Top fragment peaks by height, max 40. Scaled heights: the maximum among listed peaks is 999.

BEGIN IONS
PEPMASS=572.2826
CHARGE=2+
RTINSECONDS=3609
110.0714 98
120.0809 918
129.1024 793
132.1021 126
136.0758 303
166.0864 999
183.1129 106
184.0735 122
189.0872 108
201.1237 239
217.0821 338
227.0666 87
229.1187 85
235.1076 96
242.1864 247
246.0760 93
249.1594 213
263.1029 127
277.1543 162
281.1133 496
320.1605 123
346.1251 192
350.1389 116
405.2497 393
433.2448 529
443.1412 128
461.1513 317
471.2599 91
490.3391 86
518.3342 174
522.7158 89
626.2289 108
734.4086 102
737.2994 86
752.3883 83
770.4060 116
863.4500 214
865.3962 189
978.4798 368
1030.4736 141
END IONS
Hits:
- IKYISEEDF - 0.99
Modifications: none
Protein: Toll-like receptor 8 (TLR8, Q9NR97)
Protein positions: 234-242
Observed mass: 1142.551 Da
Annotation: immonium F 120.0809 | immonium Y 136.0758 | y1 166.0864 | int. IS-H2O 183.1129 | int. SE-CO 189.0872 | int. IS 201.1237 | int. SE 217.0821 | b2 242.1864 | int. YI-CO 249.1594 | y2-H2O 263.1029 | int. YI 277.1543 | y2 281.1133 | int. SEE 346.1251 | b3 405.2497 | int. SEED 461.1513 | a4 490.3391 | b4 518.3342 | y5 626.2289 | b6 734.4086 | b7 863.4500 | b8 978.4798 | y8 1030.4736

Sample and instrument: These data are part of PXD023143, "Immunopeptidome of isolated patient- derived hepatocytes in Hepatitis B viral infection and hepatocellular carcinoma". Organism of origin: Homo sapiens. Recorded for this sample: extract: HLA-I bound peptides (immunoprecipitation). These are peptides measured without any protease digest. The fragmentation method was HCD, and the measurements were made on Orbitrap Fusion Lumos.